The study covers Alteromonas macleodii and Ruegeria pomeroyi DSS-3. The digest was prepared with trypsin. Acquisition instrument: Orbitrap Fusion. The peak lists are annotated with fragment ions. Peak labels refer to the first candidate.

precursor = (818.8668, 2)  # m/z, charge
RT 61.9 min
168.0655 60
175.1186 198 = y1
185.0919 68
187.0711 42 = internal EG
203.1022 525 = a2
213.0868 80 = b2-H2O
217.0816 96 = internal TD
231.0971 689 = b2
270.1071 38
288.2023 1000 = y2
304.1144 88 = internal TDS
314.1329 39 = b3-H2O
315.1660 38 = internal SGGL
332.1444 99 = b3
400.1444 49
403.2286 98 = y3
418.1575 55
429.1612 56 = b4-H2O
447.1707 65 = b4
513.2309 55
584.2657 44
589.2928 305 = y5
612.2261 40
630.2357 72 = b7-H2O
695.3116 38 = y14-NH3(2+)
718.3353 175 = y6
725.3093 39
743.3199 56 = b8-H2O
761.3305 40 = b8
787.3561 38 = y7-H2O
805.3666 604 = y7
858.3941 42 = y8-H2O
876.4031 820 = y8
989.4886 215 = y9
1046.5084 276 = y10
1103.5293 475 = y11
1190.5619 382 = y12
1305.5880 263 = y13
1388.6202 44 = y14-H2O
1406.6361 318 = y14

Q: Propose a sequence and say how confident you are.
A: TETDSGGLASEGEDIR [almost certain]

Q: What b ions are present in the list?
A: b2, b3, b4 and b8.

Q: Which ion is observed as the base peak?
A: The annotation at m/z 288.2023 is y2, which stands for the last 2 residues (IR), charge 1+.